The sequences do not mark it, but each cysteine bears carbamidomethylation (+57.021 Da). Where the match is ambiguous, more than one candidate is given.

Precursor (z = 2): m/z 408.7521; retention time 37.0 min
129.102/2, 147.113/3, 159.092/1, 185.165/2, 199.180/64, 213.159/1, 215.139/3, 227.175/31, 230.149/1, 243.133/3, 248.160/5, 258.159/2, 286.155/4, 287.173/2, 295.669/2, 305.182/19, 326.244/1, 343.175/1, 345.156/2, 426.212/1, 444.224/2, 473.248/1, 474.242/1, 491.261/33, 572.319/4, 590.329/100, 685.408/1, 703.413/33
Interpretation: LLVWGTK (99%)
Modifications: none
Monoisotopic mass: 815.4905 Da
Mass error: -1.1 ppm
Share of listed intensity explained: 98%
Stretches of unproven order: none
Peak assignments: 147.113: y1 | 248.160: y2 | 305.182: y3 | 491.261: y4 | 590.329: y5 | 295.669: y5^2+ | 703.413: y6 | 227.175: b2 | 326.244: b3 | 129.102: y1-H2O | 230.149: y2-H2O | 287.173: y3-H2O | 473.248: y4-H2O | 572.319: y5-H2O | 685.408: y6-H2O | 199.180: a2 | 185.165: int. LV-CO | 213.159: int. LV | 258.159: int. VW-CO | 286.155: int. VW | 343.175: int. VWG | 345.156: int. WGT | 444.224: int. VWGT | 159.092: imm(W)

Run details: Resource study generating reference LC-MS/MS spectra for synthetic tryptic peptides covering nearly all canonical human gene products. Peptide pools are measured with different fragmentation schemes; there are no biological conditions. Recorded for this sample: run type: standard. Precursors were fragmented using HCD. These are synthetic peptides, not a digest.